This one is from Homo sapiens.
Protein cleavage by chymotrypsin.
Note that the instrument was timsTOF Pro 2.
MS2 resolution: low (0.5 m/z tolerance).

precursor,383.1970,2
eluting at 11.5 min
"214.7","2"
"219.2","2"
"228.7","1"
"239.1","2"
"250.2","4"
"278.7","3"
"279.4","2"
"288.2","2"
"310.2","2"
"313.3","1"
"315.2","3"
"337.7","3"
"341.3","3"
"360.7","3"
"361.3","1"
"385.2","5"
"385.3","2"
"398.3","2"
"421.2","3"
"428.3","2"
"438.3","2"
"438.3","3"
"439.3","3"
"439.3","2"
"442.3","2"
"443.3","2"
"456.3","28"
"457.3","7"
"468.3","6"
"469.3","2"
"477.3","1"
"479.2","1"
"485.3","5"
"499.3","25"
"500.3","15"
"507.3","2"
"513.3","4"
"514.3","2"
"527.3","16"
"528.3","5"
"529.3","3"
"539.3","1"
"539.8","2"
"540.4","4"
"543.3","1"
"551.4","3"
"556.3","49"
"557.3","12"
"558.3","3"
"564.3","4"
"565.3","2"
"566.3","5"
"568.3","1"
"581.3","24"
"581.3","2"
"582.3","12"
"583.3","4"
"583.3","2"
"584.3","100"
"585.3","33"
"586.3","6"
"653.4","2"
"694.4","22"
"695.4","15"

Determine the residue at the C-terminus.
Tyrosine, i.e. Y.

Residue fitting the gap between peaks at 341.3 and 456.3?
The gap amounts to 115.0; the matching residue is aspartate (D) at residue mass 115.0.

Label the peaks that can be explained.
341.3 is b3; 438.3 is b4-H2O; 439.3 is b4-NH3; 456.3 is b4; 457.3 is b4 iso1; 499.3 is a5; 527.3 is b5; 528.3 is b5 iso1; 556.3 is a6; 564.3 is y5-NH3; 565.3 is y5-NH3 iso1; 566.3 is b6-H2O; 581.3 is y5; 584.3 is b6; 585.3 is b6 iso1; 694.4 is y6

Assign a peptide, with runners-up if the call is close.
{"ALRDAGY": "secure"}

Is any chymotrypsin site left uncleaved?
Yes, 1: after L2.